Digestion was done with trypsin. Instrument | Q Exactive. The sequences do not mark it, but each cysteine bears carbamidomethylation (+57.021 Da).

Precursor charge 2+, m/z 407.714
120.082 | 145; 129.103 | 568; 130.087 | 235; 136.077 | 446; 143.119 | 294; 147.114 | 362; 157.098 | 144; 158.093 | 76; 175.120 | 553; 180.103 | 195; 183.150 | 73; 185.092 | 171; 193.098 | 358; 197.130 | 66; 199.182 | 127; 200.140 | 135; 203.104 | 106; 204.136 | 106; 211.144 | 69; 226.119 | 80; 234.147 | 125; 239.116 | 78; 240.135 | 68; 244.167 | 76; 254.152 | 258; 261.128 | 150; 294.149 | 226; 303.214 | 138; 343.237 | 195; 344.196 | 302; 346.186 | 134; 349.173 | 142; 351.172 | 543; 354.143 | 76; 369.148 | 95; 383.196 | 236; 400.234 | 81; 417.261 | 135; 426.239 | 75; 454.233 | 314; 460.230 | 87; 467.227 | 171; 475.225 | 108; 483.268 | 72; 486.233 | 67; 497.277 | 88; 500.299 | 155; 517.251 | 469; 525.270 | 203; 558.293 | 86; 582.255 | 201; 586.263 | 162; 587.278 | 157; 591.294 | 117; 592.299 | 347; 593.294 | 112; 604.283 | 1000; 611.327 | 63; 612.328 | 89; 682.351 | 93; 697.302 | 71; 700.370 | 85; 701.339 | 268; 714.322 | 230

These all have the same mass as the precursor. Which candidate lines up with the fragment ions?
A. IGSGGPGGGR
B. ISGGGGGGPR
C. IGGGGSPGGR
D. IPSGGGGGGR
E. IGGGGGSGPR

Answer: D

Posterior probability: 99%
Fragment assignments: y1 (175.120), y4 (346.186), y6 (460.230), y7 (517.251), y8 (604.283), y9 (701.339), y9²⁺ (351.172), b2 (211.144), y1-NH3 (158.093), a2 (183.150)